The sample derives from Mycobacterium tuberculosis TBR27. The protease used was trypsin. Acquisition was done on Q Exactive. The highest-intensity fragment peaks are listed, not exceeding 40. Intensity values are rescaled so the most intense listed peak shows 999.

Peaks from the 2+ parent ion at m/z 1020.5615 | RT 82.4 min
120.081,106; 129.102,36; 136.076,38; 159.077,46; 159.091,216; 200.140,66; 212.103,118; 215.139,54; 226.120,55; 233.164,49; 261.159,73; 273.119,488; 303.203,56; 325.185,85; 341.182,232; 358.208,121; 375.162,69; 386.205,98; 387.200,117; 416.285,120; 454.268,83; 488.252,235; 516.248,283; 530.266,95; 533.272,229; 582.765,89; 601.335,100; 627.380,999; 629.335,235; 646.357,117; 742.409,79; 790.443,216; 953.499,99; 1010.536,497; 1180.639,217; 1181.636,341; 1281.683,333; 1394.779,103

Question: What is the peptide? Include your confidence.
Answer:
- TGNIFLITGIGYYPNLGVK - high, 99%

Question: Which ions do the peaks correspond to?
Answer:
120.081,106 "immonium F"; 129.102,36 "y1-H2O+"; 136.076,38 "immonium Y"; 159.077,46 "b2+"; 159.091,216 "unassigned"; 200.140,66 "unassigned"; 212.103,118 "internal-PN"; 215.139,54 "internal-IT"; 226.120,55 "unassigned"; 233.164,49 "internal-IF-CO"; 261.159,73 "internal-IF"; 273.119,488 "b3+"; 303.203,56 "y3+"; 325.185,85 "internal-PNL"; 341.182,232 "unassigned"; 358.208,121 "a4+"; 375.162,69 "internal-YPN"; 386.205,98 "b4+"; 387.200,117 "unassigned"; 416.285,120 "y4+"; 454.268,83 "unassigned"; 488.252,235 "internal-YPNL"; 516.248,283 "b5-NH3+"; 530.266,95 "unassigned"; 533.272,229 "b5+"; 582.765,89 "unassigned"; 601.335,100 "unassigned"; 627.380,999 "y6+"; 629.335,235 "b6-NH3+"; 646.357,117 "b6+"; 742.409,79 "b7-NH3+"; 790.443,216 "y7+"; 953.499,99 "y8+"; 1010.536,497 "y9+"; 1180.639,217 "y11+"; 1181.636,341 "unassigned"; 1281.683,333 "y12+"; 1394.779,103 "y13+"

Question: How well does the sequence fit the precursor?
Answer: Compared with the calculated m/z (1020.5619), the error amounts to -0.4 ppm.

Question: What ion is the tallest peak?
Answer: For m/z 627.380, the assignment is y6+: the last 6 residues (PNLGVK), charge 1+.

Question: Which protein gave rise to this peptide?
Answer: Uncharacterized protein (A4S10_03305, A0A045JVJ5), residues 42 to 60.